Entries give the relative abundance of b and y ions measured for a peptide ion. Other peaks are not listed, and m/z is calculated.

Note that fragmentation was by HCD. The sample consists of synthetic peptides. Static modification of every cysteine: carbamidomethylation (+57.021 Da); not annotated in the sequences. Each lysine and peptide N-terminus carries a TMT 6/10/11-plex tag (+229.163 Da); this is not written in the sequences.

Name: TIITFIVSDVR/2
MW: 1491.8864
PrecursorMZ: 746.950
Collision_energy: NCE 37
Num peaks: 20
175.119 16 y1
274.187 100 y2
331.218 17 b1
389.214 1 y3
444.302 19 b2
476.246 1 y4
557.386 15 b3
575.315 2 y5
658.434 14 b4
688.399 2 y6
805.502 18 b5
835.467 4 y7
918.586 14 b6
936.515 8 y8
1017.655 5 b7
1049.599 8 y9
1104.687 1 b8
1162.683 6 y10
1219.714 14 b9
1318.782 2 b10

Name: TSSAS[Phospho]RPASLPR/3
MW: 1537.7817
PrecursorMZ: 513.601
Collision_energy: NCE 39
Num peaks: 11
175.119 65 y1
272.172 18 y2
320.692 12 y6^2
331.218 7 b1
385.256 4 y3
418.250 10 b2
472.288 22 y4
505.282 24 b3
543.325 19 y5
576.319 12 b4
640.378 100 y6

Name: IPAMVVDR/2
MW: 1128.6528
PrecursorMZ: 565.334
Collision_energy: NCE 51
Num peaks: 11
175.119 100 y1
290.146 8 y2
343.254 50 b1
389.214 5 y3
440.307 6 b2
488.283 4 y4
511.344 34 b3
619.323 4 y5
642.385 13 b4
690.360 4 y6
787.413 11 y7

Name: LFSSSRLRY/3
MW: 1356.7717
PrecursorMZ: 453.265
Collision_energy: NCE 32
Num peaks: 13
182.081 17 y1
338.182 13 y2
343.254 100 b1
347.703 9 y5^2
451.266 41 y3
454.264 41 b6^2
490.323 82 b2
508.270 21 y8^2
510.806 12 b7^2
577.355 55 b3
664.387 23 b4
751.419 11 b5
868.464 8 y7

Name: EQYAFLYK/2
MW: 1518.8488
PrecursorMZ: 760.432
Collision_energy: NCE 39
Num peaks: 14
359.213 95 b1
376.276 84 y1
487.271 97 b2
539.339 90 y2
650.335 77 b3
652.423 51 y3
721.372 100 b4
799.492 39 y4
868.440 80 b5
870.529 33 y5
981.524 40 b6
1033.592 17 y6
1144.588 13 b7
1161.651 11 y7